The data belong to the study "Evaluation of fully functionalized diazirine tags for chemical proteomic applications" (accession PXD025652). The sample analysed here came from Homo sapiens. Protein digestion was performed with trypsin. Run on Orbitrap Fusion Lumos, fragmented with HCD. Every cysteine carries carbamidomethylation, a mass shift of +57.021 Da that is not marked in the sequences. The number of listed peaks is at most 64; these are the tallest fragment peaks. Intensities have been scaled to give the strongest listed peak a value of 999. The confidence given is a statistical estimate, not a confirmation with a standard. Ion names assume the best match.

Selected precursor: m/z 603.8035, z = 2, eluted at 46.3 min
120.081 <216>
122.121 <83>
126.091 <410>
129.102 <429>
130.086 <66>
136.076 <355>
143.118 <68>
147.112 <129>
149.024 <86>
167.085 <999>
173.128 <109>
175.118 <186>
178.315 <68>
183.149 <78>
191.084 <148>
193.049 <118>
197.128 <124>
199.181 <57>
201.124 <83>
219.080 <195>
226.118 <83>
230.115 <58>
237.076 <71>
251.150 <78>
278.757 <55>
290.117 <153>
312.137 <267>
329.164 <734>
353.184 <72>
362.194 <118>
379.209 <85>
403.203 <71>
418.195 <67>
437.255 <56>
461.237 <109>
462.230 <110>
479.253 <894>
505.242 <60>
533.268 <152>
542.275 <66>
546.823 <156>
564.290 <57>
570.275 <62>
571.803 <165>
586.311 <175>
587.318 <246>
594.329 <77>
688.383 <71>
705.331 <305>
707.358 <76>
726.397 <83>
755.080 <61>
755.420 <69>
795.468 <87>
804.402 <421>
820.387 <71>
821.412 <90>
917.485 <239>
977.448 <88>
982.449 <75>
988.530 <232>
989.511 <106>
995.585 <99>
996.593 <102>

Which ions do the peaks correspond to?
y1 = 175.118, y3 = 379.209, y4 = 542.275, y5 = 705.331, y6 = 804.402, y7 = 917.485, y8 = 988.530, b2 = 219.080, b3 = 290.117, b4 = 403.203, b3-CH4SO = 226.118, a2 = 191.084, precursor-CH4SO²⁺ = 571.803, imm. F = 120.081, imm. Y = 136.076

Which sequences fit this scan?
1) M[Oxidation]AALVYYGFR (confidence 0.99)

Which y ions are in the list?
y1, y3, y4, y5, y6, y7 and y8.